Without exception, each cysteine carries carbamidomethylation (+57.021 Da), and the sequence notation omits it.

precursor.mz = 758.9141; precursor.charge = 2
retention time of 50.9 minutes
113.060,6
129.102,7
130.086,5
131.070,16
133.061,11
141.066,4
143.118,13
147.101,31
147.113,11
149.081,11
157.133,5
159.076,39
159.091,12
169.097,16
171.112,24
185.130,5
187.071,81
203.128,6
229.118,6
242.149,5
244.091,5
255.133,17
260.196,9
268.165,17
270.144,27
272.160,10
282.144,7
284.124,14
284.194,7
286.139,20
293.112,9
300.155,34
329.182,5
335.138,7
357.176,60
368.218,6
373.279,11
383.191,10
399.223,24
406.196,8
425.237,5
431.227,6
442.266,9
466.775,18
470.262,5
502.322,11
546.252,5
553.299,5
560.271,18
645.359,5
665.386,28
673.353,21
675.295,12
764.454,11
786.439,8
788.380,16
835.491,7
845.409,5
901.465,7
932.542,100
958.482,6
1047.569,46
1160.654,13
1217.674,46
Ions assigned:
* 129.10 = y1-H2O+
* 130.09 = y1-NH3+
* 143.12 = internal LG-CO
* 147.11 = y1+
* 157.13 = internal AL-CO
* 159.08 = a2+
* 169.10 = internal PA
* 171.11 = internal LG
* 185.13 = internal AL
* 187.07 = b2+
* 229.12 = internal LD
* 242.15 = internal ALG
* 260.20 = y2+
* 268.17 = internal PAV
* 272.16 = a3+
* 282.14 = b3-H2O+
* 284.12 = internal DPA
* 284.19 = internal LGL
* 286.14 = internal GLD
* 293.11 = internal YE
* 300.16 = b3+
* 329.18 = a4+
* 357.18 = b4+
* 373.28 = y3+
* 383.19 = internal GLDP
* 399.22 = internal LGLD
* 406.20 = internal YEL
* 431.23 = internal PAVY
* 442.27 = a5+
* 466.78 = y8++
* 470.26 = b5+
* 502.32 = y4+
* 560.27 = internal PAVYE
* 665.39 = y5+
* 673.35 = internal PAVYEL
* 764.45 = y6+
* 835.49 = y7+
* 932.54 = y8+
* 1047.57 = y9+
* 1160.65 = y10+
* 1217.67 = y11+
Rank 1: DALGLDPAVYELLK (high, 99%)
PTMs: none; Molecular formula: C70H113N15O22; Calculated monoisotopic mass: 1515.8185 Da; Share of listed intensity explained: 77%; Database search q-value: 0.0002; Cleavage: one end was not made by the enzyme

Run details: Digested with trypsin. Acquisition: HCD on Q Exactive HF.